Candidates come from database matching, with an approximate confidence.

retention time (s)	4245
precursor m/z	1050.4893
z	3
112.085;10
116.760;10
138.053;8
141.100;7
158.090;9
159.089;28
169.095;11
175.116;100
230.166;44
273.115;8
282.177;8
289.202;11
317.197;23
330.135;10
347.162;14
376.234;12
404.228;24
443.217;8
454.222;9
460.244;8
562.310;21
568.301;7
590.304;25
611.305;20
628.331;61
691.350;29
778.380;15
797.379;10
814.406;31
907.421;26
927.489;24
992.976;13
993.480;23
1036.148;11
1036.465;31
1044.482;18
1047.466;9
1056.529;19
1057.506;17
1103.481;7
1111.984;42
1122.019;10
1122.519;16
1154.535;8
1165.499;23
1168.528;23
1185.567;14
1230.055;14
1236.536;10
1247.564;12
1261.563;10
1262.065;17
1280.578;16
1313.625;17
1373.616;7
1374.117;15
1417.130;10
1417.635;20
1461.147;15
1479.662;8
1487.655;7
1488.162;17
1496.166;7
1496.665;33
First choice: (+229.16)-SSWTSEEEANSAATRQEEIWPALGDR
Confidence in the match: confident
PTMs: a TMT 6/10/11-plex tag on the N-terminus
Calculated mass: 3148.4900 Da
Intensity explained: 90%
Bonds covered: 18 of 25
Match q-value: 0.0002
Source protein: Huntingtin (Htt, P42859)
Protein positions: 1087-1112
Observed mass: 3148.446 Da
Order not fixed by the main ion series: N10-R15, P21-A22, G24-D25
Ions assigned: imm(R-NH3) (112.085), PA-CO internal (141.100), y1-NH3 (158.090), imm(W) (159.089), PA internal (169.095), y1 (175.116), tag ion (230.166), y2-NH3 (273.115), PAL internal (282.177), a1 (289.202), b1 (317.197), y3-NH3 (330.135), y3 (347.162), a2 (376.234), b2 (404.228), y4-NH3 (443.217), PALGD internal (454.222), y4 (460.244), a3 (562.310), b3 (590.304), y6-NH3 (611.305), y6 (628.331), b4 (691.350), b5 (778.380), y7-NH3 (797.379), y7 (814.406), b6 (907.421), y8 (927.489), y18^2 (992.976), y18^2 isotope (993.480), b7 (1036.465), parent-H2O^3 (1044.482), b17^2 (1047.466), y9 (1056.529), y19^2 (1057.506), b18-NH3^2 (1103.481), b18^2 (1111.984), y20^2 (1122.019), y20^2 isotope (1122.519), b8 (1165.499), b19^2 (1168.528), y10 (1185.567), y22^2 (1230.055), b9 (1236.536), b20^2 (1261.563), b20^2 isotope (1262.065), y23^2 (1280.578), y11 (1313.625), y24^2 (1373.616), y24^2 isotope (1374.117), y25^2 (1417.130), y25^2 isotope (1417.635), b25-NH3^2 (1479.662), b25^2 (1488.162)

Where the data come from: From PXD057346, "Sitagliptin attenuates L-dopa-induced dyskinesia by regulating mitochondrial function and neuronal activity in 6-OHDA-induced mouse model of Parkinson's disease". Origin (species): Mus musculus. The proteins underwent trypsin digestion. Spectra were acquired by HCD fragmentation; the instrument was Orbitrap Exploris 240.